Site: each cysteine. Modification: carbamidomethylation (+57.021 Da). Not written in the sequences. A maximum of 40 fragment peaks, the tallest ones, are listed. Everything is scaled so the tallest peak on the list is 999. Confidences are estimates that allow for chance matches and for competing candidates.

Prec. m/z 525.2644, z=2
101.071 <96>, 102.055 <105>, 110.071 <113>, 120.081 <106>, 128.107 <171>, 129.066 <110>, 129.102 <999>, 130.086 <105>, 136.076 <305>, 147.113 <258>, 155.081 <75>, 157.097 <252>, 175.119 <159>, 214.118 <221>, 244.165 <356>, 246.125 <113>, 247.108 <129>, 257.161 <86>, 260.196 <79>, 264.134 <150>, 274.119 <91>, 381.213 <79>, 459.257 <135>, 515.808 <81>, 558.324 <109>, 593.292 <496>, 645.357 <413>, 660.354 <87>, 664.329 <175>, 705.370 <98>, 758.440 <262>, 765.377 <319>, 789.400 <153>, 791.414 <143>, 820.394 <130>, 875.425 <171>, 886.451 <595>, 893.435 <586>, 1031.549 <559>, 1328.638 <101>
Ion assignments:
* 147.113 = y1 +K
* 381.213 = y3 +FS
* 593.292 = y5 +PD
* 664.329 = y6 +A
* 765.377 = y7 +T
* 893.435 = y9 +GA
* 157.097 = b2 +GV
* 214.118 = b3 +G
* 130.086 = y1-NH3
* 875.425 = y9-H2O
* 129.102 = a2
* 101.071 = internal GA-CO
* 129.066 = internal GA
* 120.081 = imm. F
Top hit: GVGATAPDFSK
Chance of being right: 0.99
Modifications: none
Formula: C46H72N12O16
Calculated mass: 1048.5189 Da
Precursor error: -4.5 ppm
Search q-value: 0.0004
Neutral mass: 1048.514 Da
Order taken from the database: G1-V2, P7-D8, F9-S10

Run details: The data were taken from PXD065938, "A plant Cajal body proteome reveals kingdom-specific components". The sample was taken from Nicotiana benthamiana. Sample details: material: leaf nuclear fractions and isolated Cajal bodies; extract: fluorescence-activated sorted nuclei and particles, crosslink reversed; method: label-free, Orbitrap Exploris 480, top20 HCD; pooled peak list. Digestion protease: trypsin. Fragment m/z values are singly charged equivalents where a charge could be assigned, and as recorded otherwise.